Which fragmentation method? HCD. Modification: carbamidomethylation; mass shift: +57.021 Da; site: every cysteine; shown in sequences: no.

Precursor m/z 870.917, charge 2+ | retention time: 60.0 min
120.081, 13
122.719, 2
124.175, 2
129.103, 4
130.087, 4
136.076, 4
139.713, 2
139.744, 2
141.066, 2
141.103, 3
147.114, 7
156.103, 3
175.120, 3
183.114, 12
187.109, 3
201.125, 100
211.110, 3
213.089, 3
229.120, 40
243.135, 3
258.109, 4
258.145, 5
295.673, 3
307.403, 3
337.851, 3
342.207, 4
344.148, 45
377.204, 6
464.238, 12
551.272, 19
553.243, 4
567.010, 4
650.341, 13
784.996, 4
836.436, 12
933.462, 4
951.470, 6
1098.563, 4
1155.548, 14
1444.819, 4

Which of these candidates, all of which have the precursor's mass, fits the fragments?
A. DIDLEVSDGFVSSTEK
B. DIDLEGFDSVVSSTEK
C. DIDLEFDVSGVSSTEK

B

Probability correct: 0.99
Interpreted peaks: {"a2+": 201.125, "b3+": 344.148, "b2+": 229.120, "y5+": 551.272, "y11+": 1155.548, "y6+": 650.341, "F immonium": 120.081, "y8+": 836.436, "y4+": 464.238, "y1+": 147.114, "y3+": 377.204, "y9+": 951.470, "y2-H2O+": 258.145, "y1-NH3+": 130.087, "int(IDL)": 342.207, "y1-H2O+": 129.103, "y9-H2O+": 933.462, "b2-H2O+": 211.110, "int(SV)": 187.109, "int(LE)": 243.135}